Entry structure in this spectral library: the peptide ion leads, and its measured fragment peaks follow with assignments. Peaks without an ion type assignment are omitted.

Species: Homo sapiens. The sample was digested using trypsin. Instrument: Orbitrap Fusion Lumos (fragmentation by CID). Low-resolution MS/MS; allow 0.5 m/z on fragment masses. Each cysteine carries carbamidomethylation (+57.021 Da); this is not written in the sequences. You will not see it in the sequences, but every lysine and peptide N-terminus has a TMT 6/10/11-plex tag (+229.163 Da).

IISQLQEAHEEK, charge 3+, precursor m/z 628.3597
315.30 3 a1
343.29 11 b1
376.29 41 y1
377.20 5 y1 M+1
386.26 68 y4^2+
392.81 13 b5^2+
421.81 31 y5^2+
456.50 23 b2
486.32 10 y6^2+
505.37 100 y2
506.35 5 y2 M+1
521.36 24 b7^2+
525.41 3 b3-H2O
541.54 14 y7-H2O^2+
543.35 6 b3
606.91 11 y8^2+
616.37 25 y3-H2O or b9-H2O^2+
622.50 45 precursor-H2O^3+
634.43 60 y3
635.44 5 y3 M+1
653.50 5 b4-H2O
671.46 59 b4
672.44 5 b4 M+1
689.98 66 b10^2+
714.43 9 y10^2+
754.46 29 b11^2+ or y4-NH3
770.90 14 y11^2+
771.51 80 y4
772.45 7 y4 M+1
784.53 48 b5
785.56 5 b5 M+1
842.48 28 y5
843.40 3 y5 M+1
912.72 23 b6
913.62 4 b6 M+1
971.60 16 y6
1041.66 43 b7
1042.67 5 b7 M+1
1094.66 3 b8-H2O
1095.61 2 b8-H2O M+1
1099.61 4 y7
1112.74 75 b8
1113.80 9 b8 M+1
Estimated confidence: confident

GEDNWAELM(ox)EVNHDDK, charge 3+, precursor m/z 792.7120
372.43 40 y4^2+
376.33 100 y1
491.37 60 y2
531.36 63 b3
532.35 22 b3 M+1
606.38 86 y3
607.44 27 y3 M+1
743.46 78 y4
744.51 37 y4 M+1
831.58 47 b5
832.58 28 b5 M+1
857.52 93 y5
858.56 56 y5 M+1
1031.50 88 b7
1144.68 38 b8
Estimated confidence: confident

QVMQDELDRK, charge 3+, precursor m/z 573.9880
266.69 27 y2^2+
330.26 2 a1
376.32 12 y1
377.35 2 y1 M+1
380.81 19 y4^2+
436.42 9 y5-H2O^2+
445.34 100 y5^2+
457.34 10 b2
502.81 2 y6^2+
515.45 4 y2-NH3
532.36 5 y2
568.32 10 precursor-H2O^3+
588.39 8 b3
630.44 10 y3-NH3
632.61 14 y8^2+
681.99 37 y9^2+
716.52 5 b4
743.58 2 y4-NH3
831.51 51 b5
832.53 5 b5 M+1
960.49 11 b6
961.45 1 b6 M+1
1188.66 14 b8
1189.57 2 b8 M+1
Estimated confidence: confident